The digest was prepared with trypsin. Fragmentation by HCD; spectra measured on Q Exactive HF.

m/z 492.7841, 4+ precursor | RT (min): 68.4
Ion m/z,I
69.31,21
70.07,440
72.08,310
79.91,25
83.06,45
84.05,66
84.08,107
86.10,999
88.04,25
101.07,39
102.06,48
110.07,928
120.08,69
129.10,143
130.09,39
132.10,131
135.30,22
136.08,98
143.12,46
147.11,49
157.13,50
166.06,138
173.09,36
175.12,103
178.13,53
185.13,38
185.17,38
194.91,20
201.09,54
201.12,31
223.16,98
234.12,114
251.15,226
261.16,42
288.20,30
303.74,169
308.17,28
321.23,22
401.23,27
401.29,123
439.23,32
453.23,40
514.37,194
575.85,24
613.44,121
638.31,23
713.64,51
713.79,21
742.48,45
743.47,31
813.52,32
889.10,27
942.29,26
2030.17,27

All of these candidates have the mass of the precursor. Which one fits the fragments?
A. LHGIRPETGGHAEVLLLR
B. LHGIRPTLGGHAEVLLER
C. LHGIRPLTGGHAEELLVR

A, sequence LHGIRPETGGHAEVLLLR.

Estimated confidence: secure, 99%
Identified fragments: imm(P) (70.07), imm(V) (72.08), imm(E-18) (84.05), imm(L/I) (86.10), imm(E) (102.06), imm(H) (110.07), internal-AE-28 (173.09), y1 (175.12), internal-AE (201.09), a2 (223.16), b2 (251.15), y2 (288.20), b3 (308.17), y3 (401.29), y4 (514.37), y5 (613.44), y6 (742.48), y7 (813.52)